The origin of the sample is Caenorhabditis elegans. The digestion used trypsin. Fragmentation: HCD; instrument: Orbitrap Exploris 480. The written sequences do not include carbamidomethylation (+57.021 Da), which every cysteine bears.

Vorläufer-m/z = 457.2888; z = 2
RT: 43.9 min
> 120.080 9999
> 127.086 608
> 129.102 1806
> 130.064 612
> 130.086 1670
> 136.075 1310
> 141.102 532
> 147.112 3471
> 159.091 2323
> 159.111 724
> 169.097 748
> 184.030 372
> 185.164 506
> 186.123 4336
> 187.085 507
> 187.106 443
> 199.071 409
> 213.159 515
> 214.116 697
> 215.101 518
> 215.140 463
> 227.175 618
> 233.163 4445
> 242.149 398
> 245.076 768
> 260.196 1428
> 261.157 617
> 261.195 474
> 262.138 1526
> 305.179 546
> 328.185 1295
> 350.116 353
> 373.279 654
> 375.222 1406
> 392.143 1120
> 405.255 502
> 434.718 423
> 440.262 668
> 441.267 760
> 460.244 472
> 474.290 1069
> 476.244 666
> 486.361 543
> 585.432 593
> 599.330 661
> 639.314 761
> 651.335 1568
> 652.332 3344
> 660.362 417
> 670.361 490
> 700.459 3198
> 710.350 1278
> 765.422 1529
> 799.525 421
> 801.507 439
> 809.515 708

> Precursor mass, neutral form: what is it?
That works out to 912.563 Da: (m/z − 1.00728) × 2.

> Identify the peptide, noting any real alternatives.
NVDVLLLK
Est. probability: 99%

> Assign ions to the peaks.
* 147.112 = y(1) +K
* 260.196 = y(2) +L
* 373.279 = y(3) +L
* 486.361 = y(4) +L
* 585.432 = y(5) +V
* 700.459 = y(6) +D
* 799.525 = y(7) +V
* 214.116 = b(2) +NV
* 129.102 = y(1)-H2O
* 130.086 = y(1)-NH3
* 186.123 = a(2)
* 328.185 = internal DVL
* 441.267 = internal DVLL

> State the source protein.
Pry-1 Interacting and CABIN1 Domain containing (picd-1, A0A0K3AUI7), residues 782 to 789.

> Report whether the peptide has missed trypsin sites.
Zero.

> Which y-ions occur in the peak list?
y1, y2, y3, y4, y5, y6 and y7.

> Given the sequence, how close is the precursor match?
The calculated m/z is 457.2895, so the error is -1.5 ppm.